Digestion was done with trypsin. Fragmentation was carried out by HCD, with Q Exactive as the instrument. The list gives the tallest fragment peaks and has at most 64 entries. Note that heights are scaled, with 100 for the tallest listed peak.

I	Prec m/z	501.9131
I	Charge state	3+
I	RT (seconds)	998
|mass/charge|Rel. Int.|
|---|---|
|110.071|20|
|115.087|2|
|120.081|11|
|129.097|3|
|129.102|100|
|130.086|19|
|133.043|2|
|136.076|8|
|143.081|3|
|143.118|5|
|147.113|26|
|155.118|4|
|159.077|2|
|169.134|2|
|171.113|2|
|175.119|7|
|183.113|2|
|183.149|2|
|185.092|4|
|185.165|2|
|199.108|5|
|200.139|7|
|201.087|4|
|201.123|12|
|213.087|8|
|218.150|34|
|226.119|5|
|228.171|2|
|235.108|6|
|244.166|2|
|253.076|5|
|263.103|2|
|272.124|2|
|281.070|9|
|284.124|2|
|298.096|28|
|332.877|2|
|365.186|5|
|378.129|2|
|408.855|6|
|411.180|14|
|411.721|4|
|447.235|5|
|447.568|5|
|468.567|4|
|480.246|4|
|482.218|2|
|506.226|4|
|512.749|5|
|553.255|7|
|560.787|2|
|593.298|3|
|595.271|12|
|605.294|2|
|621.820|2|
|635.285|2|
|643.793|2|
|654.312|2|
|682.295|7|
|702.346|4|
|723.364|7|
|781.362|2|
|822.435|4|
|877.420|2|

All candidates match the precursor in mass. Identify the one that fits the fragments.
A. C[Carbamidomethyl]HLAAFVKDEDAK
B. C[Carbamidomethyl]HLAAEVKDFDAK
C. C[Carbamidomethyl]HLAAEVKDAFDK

B. How many b and y ions match? 7 for A, 15 for B and 13 for C.

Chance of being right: 99%
Labelled peaks: 147.113 y1; 218.150 y2; 480.246 y4; 595.271 y5; 723.364 y6; 822.435 y7; 411.721 y7^2; 365.186 y10^3; 298.096 b2; 411.180 b3; 482.218 b4; 553.255 b5; 682.295 b6; 781.362 b7; 512.749 b9^2; 643.793 b11^2; 129.102 y1-18; 130.086 y1-17; 200.139 y2-18; 201.123 y2-17; 635.285 b11-17^2; 133.043 a1; 115.087 internal-AA-28; 143.081 internal-AA; 201.087 internal-AE; 228.171 internal-VK; 235.108 internal-DF-28; 263.103 internal-DF; 272.124 internal-AAE; 378.129 internal-DFD; 506.226 internal-KDFD; 110.071 immonium H; 120.081 immonium F